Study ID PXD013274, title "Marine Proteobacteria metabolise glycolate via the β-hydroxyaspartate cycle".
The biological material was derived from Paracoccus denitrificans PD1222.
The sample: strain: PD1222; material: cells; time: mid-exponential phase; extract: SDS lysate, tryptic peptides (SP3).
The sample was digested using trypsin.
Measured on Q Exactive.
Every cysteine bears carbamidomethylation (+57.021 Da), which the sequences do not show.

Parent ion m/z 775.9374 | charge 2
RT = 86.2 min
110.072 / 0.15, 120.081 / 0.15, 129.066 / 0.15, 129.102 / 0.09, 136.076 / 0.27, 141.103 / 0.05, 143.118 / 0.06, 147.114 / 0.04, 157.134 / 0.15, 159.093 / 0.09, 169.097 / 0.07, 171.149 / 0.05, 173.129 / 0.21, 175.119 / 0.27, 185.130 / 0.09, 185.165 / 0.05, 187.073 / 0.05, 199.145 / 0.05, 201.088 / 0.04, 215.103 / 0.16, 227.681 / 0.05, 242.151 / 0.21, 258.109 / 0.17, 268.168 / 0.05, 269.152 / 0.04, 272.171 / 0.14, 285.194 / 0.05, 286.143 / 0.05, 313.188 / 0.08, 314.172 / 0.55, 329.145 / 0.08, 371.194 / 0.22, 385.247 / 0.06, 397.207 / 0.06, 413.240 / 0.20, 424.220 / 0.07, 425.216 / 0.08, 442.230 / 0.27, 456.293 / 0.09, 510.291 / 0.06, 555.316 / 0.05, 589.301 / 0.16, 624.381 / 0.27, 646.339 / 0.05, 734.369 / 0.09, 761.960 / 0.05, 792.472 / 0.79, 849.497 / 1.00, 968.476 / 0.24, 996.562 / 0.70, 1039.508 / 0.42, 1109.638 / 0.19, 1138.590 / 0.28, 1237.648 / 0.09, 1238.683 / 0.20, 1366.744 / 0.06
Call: AIGAELFGPAPAPIAR (prob. 99%)
Mods: none
Elemental formula: C72H115N19O19
Calculated monoisotopic mass: 1549.8617 Da
Mass error: -0.9 ppm
Bonds covered: 10 of 15
Source protein: Replication restart protein PriA (priA, A1B4Z1)
Protein positions: 669-684
Measured neutral mass: 1549.860 Da
Matched peaks:
F immonium	120.081
GA internal	129.066
PA-CO internal	141.103
a2	157.134
PA internal	169.097
y1	175.119
b2	185.130
AE internal	201.088
b3	242.151
GAE internal	258.109
a4	285.194
b4	313.188
AEL internal	314.172
IGAE internal	371.194
b5-H2O	424.220
b5	442.230
y4	456.293
b6	555.316
y6	624.381
y8	792.472
y9	849.497
y10	996.562
y11	1109.638
y12	1238.683
y14	1366.744